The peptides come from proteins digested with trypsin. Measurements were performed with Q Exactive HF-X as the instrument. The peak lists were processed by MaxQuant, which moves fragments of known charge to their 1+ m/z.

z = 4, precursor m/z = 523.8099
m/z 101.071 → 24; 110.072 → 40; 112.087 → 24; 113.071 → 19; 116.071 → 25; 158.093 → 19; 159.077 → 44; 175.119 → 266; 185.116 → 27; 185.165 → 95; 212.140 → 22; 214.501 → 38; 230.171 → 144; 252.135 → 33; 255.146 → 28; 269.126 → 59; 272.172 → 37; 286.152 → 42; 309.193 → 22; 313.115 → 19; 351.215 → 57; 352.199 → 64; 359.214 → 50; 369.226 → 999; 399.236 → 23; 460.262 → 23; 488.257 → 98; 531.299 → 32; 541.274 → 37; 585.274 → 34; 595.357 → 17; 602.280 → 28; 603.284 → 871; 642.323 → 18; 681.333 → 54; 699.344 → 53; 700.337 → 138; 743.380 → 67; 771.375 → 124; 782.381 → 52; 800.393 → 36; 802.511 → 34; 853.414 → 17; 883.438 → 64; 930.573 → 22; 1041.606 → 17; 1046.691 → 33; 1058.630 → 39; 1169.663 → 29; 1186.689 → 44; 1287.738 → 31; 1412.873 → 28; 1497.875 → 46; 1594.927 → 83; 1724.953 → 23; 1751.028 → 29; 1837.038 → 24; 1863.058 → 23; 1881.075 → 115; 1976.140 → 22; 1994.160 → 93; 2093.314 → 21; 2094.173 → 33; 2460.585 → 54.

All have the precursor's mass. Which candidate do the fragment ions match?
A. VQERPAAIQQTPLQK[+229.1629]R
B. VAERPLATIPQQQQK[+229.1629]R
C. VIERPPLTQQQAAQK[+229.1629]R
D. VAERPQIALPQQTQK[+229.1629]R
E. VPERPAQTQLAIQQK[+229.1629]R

The answer is C.

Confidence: 0.99
Peak identities:
  101.071 immonium Q
  112.087 immonium R-NH3
  158.093 y1-NH3
  175.119 y1
  185.165 a2
  230.171 tag ion
  595.357 b5
  802.511 y5
  930.573 y6
  1041.606 y7-NH3
  1058.630 y7
  1169.663 y8-NH3
  1186.689 y8
  1287.738 y9
  1497.875 y11
  1594.927 y12
  1751.028 y13
  1863.058 y14-NH3
  1976.140 y15-NH3